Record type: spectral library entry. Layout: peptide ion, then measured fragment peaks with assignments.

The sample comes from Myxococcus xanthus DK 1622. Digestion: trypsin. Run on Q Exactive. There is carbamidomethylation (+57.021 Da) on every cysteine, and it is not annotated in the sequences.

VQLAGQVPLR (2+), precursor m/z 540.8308
picco 84.0450: 3 = immonium Q-17
picco 86.0972: 15 = immonium L/I
picco 90.0556: 4
picco 101.0713: 5 = immonium Q
picco 117.1026: 51
picco 120.0811: 14
picco 157.1341: 4
picco 175.1192: 18 = y1
picco 182.0927: 13
picco 191.1181: 5
picco 194.0810: 8
picco 200.1392: 8 = a2
picco 210.0874: 34
picco 211.1078: 30 = b2-17
picco 214.1547: 4
picco 219.1120: 4
picco 228.1344: 100 = b2
picco 257.1238: 4 = int AGQ
picco 281.1241: 10
picco 303.1772: 6
picco 333.1188: 5
picco 341.2182: 13 = b3
picco 368.2296: 12 = y3-17
picco 370.2079: 4 = int QLAG
picco 374.2142: 14
picco 378.1407: 6
picco 385.2557: 22 = y3
picco 395.1662: 5
picco 480.1853: 4
picco 482.2915: 15
picco 484.3237: 8 = y4
picco 521.2831: 13
picco 612.3851: 4 = y5
picco 668.3513: 10
picco 669.4066: 37 = y6
picco 740.4412: 60 = y7
picco 782.3965: 10
picco 853.5284: 94 = y8
picco 864.5052: 4
picco 964.5580: 9 = y9-17
Assignment confidence: very high, 99%

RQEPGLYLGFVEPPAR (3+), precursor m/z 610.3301
picco 129.1024: 27
picco 136.0758: 73 = immonium Y
picco 143.0817: 9
picco 155.0812: 8 = int PG
picco 169.0972: 8 = int PA
picco 173.1286: 30
picco 175.1193: 21 = y1
picco 183.1492: 9
picco 200.1029: 39
picco 201.1236: 16
picco 219.1495: 13
picco 220.6347: 9 = y4^2+
picco 243.1460: 12
picco 249.1589: 10 = int LY-28
picco 277.1542: 8 = int LY
picco 355.0703: 8
picco 414.2091: 8 = b3
picco 423.2339: 12 = y4-17
picco 440.2617: 100 = y4
picco 471.2927: 15
picco 474.7612: 9
picco 475.2634: 18
picco 568.2849: 11 = b5
picco 569.3032: 32 = y5
picco 668.3726: 25 = y6
picco 681.3676: 50 = b6
picco 704.4351: 16
picco 739.3866: 8
picco 801.4357: 14
picco 815.4413: 14 = y7
picco 816.4385: 25 = a7
picco 828.4540: 10
picco 844.4297: 57 = b7
picco 872.4627: 52 = y8
picco 948.5131: 20
picco 949.5176: 40
picco 957.5167: 9 = b8
picco 985.5441: 8 = y9
picco 1014.5365: 28 = b9
picco 1161.6025: 11 = b10
Assignment confidence: very high, 99%

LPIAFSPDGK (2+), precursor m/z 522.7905
picco 84.0450: 7
picco 84.0814: 16 = immonium K-17
picco 86.0971: 100 = immonium L/I
picco 98.0608: 4
picco 102.0555: 6
picco 110.0717: 10
picco 120.0810: 16 = immonium F
picco 129.1024: 21 = y1-18
picco 130.0865: 7 = y1-17
picco 133.0611: 4
picco 136.0757: 10
picco 147.1129: 10 = y1
picco 157.1336: 7 = int IA-28
picco 175.1192: 10
picco 183.1492: 89 = a2
picco 185.1287: 6 = int IA
picco 186.1230: 8 = y2-18
picco 187.1077: 12 = y2-17
picco 197.1282: 8
picco 199.1805: 6
picco 204.1342: 30 = y2
picco 211.1440: 57 = b2
picco 215.1389: 23
picco 260.1960: 5
picco 282.1807: 16 = int PIA
picco 370.2191: 5
picco 395.2652: 5 = b4
picco 398.2042: 6 = y4-18
picco 402.2204: 24
picco 416.2135: 30 = y4
picco 466.2474: 27 = y9^2+
picco 503.2460: 16 = y5
picco 650.3136: 18 = y6
picco 706.3778: 4
picco 721.3509: 58 = y7
picco 739.4308: 6
picco 803.4287: 9
picco 834.4330: 25 = y8
picco 835.4249: 6
picco 931.4846: 6 = y9
Assignment confidence: very high, 99%

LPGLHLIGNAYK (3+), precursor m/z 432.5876
picco 101.0715: 20
picco 102.0558: 12
picco 104.0534: 10
picco 110.0717: 44 = immonium H
picco 120.0811: 67
picco 129.1025: 40 = y1-18
picco 130.0863: 22 = y1-17
picco 136.0758: 57 = immonium Y
picco 143.1181: 25
picco 147.1129: 36 = y1
picco 155.0816: 21
picco 175.1192: 21
picco 183.1493: 61 = a2
picco 187.1442: 100
picco 199.1801: 15
picco 203.0659: 14
picco 211.1444: 24 = b2
picco 215.1394: 11
picco 227.1754: 16
picco 244.1656: 14
picco 274.1033: 17
picco 301.1872: 24
picco 310.1781: 12 = y2
picco 359.2027: 12
picco 377.2306: 15
picco 405.2252: 23 = int PGLH
picco 458.2541: 11 = y8^2+
picco 471.2957: 13
picco 506.2749: 15 = y9-17^2+
picco 513.3513: 14
picco 518.3082: 16 = b5
picco 540.2905: 16
picco 552.2783: 26 = y5
picco 591.8384: 19 = y11^2+
picco 653.3414: 47
picco 665.3604: 26 = y6
picco 707.4105: 18
picco 766.4228: 20
picco 778.4529: 15 = y7
picco 873.4913: 11
Assignment confidence: very high, 99%

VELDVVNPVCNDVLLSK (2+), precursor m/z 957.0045
picco 147.1130: 10 = y1
picco 175.1190: 17
picco 197.1290: 14 = int PV
picco 201.1234: 26 = a2
picco 214.1188: 11 = int VN
picco 215.1027: 11 = int DV
picco 216.0983: 12
picco 229.1183: 74 = b2
picco 234.1454: 23 = y2
picco 272.1722: 13
picco 314.1723: 14 = int DVV
picco 328.1863: 25 = int LDV
picco 340.1505: 10 = int ELD-18
picco 342.2025: 12 = b3
picco 347.2286: 13 = y3
picco 358.1610: 19 = int ELD
picco 397.2074: 11
picco 427.2561: 10 = int LDVV
picco 439.2178: 14 = b4-18
picco 443.2142: 11
picco 457.2294: 64 = b4
picco 460.3138: 13 = y4
picco 511.2774: 15
picco 528.3031: 17 = a5
picco 556.2984: 47 = b5
picco 572.3404: 11
picco 586.2289: 13 = int PVCND
picco 655.3663: 12 = b6
picco 911.4632: 10
picco 948.4839: 26 = y8
picco 987.4573: 9
picco 1124.5630: 15
picco 1144.6022: 100 = y10
picco 1253.6102: 16
picco 1258.6449: 73 = y11
picco 1352.6570: 10
picco 1357.7172: 35 = y12
picco 1358.7415: 17
picco 1499.7211: 10
picco 1558.8159: 13
Assignment confidence: very high, 99%

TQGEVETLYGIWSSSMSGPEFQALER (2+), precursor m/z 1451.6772
picco 230.1137: 13 = b2
picco 304.1619: 9 = y2
picco 416.1762: 11 = b4
picco 417.2426: 7 = y3
picco 488.2808: 13 = y4
picco 515.2466: 9 = b5
picco 611.3052: 7
picco 616.3456: 12 = y5
picco 626.2772: 7 = b6-18
picco 727.3251: 7 = b7-18
picco 763.4133: 14 = y6
picco 822.3973: 7
picco 840.4054: 13 = b8-18
picco 858.4183: 10 = b8
picco 989.5054: 15 = y8
picco 1003.4713: 7 = b9-18
picco 1021.4791: 8 = b9
picco 1046.5243: 35 = y9
picco 1060.4952: 10 = b10-18
picco 1078.5000: 8 = b10
picco 1133.5598: 30 = y10
picco 1191.5883: 6 = b11
picco 1226.5958: 8
picco 1243.5896: 7
picco 1244.6079: 8
picco 1264.5956: 9 = y11
picco 1351.6367: 19 = y12
picco 1438.6599: 25 = y13
picco 1525.6893: 48 = y14
picco 1658.8751: 13
picco 1660.8774: 9
picco 1711.7743: 100 = y15
picco 1824.8448: 12 = y16
picco 1881.8881: 59 = y17
picco 1883.8545: 15
picco 2044.9465: 51 = y18
picco 2046.9130: 14
picco 2158.0376: 12 = y19
picco 2259.0779: 11 = y20
picco 2388.1001: 9 = y21
Assignment confidence: very high, 99%